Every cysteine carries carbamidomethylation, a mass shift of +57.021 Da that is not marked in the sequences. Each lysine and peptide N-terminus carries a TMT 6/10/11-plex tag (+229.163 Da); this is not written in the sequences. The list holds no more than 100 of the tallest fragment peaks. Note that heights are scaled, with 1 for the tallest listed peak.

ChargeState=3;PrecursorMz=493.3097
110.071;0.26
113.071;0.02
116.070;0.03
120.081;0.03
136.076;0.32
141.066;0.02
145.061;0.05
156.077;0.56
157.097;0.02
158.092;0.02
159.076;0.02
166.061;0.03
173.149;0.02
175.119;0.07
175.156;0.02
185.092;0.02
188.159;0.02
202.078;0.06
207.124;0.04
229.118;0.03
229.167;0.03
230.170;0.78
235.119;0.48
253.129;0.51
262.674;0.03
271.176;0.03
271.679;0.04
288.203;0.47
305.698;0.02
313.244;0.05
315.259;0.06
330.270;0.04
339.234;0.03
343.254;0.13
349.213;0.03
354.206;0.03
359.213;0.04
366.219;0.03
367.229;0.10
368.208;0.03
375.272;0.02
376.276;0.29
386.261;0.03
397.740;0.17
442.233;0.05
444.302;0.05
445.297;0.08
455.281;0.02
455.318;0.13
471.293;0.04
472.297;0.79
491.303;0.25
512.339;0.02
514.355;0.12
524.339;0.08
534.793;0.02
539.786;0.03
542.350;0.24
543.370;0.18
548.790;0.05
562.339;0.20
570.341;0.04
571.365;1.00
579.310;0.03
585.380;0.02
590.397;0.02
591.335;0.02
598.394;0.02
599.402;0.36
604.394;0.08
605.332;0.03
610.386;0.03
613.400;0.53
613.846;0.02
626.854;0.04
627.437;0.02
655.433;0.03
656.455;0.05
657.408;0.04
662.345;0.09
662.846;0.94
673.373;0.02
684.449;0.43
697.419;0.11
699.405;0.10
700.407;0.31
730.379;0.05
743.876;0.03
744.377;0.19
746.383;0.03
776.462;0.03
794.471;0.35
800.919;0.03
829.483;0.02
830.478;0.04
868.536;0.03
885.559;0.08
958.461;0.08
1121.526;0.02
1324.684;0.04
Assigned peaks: 110.07 [immonium H], 156.08 [y1], 157.10 [internal PS-CO], 185.09 [internal PS], 229.12 [internal EV], 230.17 [intact tag], 235.12 [y2-H2O], 253.13 [y2], 305.70 [y3^2], 315.26 [a1], 343.25 [b1], 349.21 [y4^2], 397.74 [y5^2], 444.30 [a2], 445.30 [internal SK], 455.32 [internal KP], 472.30 [b2], 524.34 [internal PSK-H2O], 542.35 [internal PSK], 543.37 [a3], 571.37 [b3], 604.39 [b7-H2O^2], 610.39 [y3], 613.40 [b7^2], 655.43 [internal IPSK], 656.46 [a4], 684.45 [b4], 697.42 [y4], 776.46 [y5-H2O], 794.47 [y5], 868.54 [b6]
Matches:
1) IEVIPSKPH, high, 99%
Modifications: only the fixed ones
Molecular formula: C63[13C]8H118N14[15N]2O17
Monoisotopic mass: 1476.9070 Da
Matched intensity: 57%
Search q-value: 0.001
Precursor neutral mass: 1476.907 Da

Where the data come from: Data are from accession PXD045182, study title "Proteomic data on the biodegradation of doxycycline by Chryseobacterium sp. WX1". The material is from Chryseobacterium sp. P567. Experimental condition: strain: WX1; material: cells; time: 24 h; medium: doxycycline degradation medium. Digest: trypsin. Fragment spectra were generated by HCD and measured on Orbitrap Exploris 480.